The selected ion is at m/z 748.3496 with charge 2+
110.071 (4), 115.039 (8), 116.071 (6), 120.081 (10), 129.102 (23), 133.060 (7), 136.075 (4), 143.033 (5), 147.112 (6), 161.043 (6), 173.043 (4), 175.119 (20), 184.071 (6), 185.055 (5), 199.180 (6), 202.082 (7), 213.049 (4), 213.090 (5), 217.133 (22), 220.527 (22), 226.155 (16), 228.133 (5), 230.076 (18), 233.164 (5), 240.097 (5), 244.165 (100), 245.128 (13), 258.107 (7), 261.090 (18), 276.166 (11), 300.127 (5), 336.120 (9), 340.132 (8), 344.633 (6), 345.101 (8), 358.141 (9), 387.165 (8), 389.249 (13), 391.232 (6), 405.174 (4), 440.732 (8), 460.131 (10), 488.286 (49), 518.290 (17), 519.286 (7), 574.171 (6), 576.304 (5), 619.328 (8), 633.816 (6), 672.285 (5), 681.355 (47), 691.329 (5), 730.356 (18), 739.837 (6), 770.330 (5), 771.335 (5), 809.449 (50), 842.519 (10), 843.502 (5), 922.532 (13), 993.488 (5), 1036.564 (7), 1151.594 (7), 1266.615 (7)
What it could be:
- NDDDNIKYEITR - fairly confident, 90%
Mods: none
Chemical formula: C62H98N18O25
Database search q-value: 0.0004
From protein: Cell division cycle protein 48 homologue, putative (PF3D7_0619400, C6KT34)
Peaks accounted for: 136.08 -> imm. Y, 175.12 -> y1, 202.08 -> a2, 213.05 -> b2-NH3, 230.08 -> b2, 276.17 -> y2, 345.10 -> b3, 389.25 -> y3, 460.13 -> b4, 518.29 -> y4, 574.17 -> b5, 576.30 -> y9^2+, 633.82 -> y10^2+, 681.36 -> y5, 691.33 -> y11^2+, 739.84 -> precursor-NH3^2+, 809.45 -> y6, 922.53 -> y7, 1036.56 -> y8, 1151.59 -> y9, 1266.62 -> y10

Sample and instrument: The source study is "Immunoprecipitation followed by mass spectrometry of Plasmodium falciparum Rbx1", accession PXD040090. Sample origin: Plasmodium falciparum 3D7. The sample: treatment: Myc-Trap immunoprecipitation; extract: anti-Myc immunoprecipitate eluate. The peptides come from proteins digested with trypsin. Peptides were fragmented with HCD and the spectra were recorded on Q Exactive HF.